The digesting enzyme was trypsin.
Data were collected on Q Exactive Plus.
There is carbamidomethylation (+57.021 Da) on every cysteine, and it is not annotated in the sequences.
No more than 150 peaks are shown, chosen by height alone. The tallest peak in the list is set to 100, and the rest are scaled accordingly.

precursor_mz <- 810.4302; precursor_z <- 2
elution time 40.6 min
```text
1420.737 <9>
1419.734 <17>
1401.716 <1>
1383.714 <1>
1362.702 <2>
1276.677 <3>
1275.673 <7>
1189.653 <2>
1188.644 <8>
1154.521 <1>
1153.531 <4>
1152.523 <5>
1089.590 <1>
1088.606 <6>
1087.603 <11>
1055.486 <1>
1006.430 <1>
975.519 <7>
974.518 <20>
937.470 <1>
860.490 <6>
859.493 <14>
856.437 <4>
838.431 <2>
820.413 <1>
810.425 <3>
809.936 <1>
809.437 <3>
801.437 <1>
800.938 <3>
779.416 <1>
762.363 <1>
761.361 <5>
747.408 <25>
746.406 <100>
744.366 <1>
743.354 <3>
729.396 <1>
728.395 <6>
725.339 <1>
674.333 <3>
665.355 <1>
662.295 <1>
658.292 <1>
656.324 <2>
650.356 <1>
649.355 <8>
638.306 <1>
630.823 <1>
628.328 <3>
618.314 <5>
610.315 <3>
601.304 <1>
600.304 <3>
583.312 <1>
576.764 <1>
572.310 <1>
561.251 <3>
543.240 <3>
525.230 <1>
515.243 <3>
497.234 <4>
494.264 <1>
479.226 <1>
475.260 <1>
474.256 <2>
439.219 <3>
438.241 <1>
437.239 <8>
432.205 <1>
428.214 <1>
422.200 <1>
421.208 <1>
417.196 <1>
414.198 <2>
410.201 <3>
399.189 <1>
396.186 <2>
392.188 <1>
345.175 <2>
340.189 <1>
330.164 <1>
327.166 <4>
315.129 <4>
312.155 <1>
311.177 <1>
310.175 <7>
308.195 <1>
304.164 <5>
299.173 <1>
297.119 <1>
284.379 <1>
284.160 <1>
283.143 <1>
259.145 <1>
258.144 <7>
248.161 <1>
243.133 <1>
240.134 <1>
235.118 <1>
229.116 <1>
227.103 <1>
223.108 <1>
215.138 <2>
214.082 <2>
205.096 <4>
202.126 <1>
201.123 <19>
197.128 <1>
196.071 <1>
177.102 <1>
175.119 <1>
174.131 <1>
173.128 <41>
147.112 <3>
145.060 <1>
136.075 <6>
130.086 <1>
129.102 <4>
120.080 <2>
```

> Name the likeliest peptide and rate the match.
* TVGSSTLDIPPLEYK [confident]

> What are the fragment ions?
746.406 y6, 173.128 a2, 747.408 y6 iso1, 974.518 y8, 201.123 b2, 1419.734 y13, 859.493 y7, 1087.603 y9, 1420.737 y13 iso1, 437.239 internal-PPLE, 649.355 y5, 1188.644 y10, 310.175 y2, 1275.673 y11, 975.519 y8 iso1, 258.144 b3, 728.395 y6-H2O, 860.490 y7 iso1, 136.075 immonium Y, 1088.606 y9 iso1, 761.361 b8, 129.102 y1-H2O, 327.166 b4-H2O, 856.437 b9-H2O, 1276.677 y11 iso1, 600.304 internal-PPLEY, 439.219 y3, 810.425 precursor^2+, 628.328 b7-H2O, 743.354 b8-H2O, 147.112 y1, 515.243 b6-H2O, 1189.653 y10 iso1, 345.175 b4, 414.198 b5-H2O, 215.138 internal-TL, 1362.702 y12, 650.356 y5 iso1, 438.241 internal-PPLE iso1, 308.195 internal-IPP, 601.304 internal-PPLEY iso1, 174.131 a2 iso1, 243.133 internal-LE, 330.164 internal-TLD, 417.196 internal-STLD, 421.208 y3-H2O, 145.060 internal-GS, 229.116 internal-LD, 240.134 b3-H2O, 762.363 b8 iso1, 259.145 b3 iso1, 1401.716 y13-H2O, 729.396 y6-H2O iso1, 311.177 y2 iso1, 130.086 y1-NH3, 432.205 b5, 312.155 internal-TLD-H2O, 202.126 b2 iso1, 197.128 internal-TL-H2O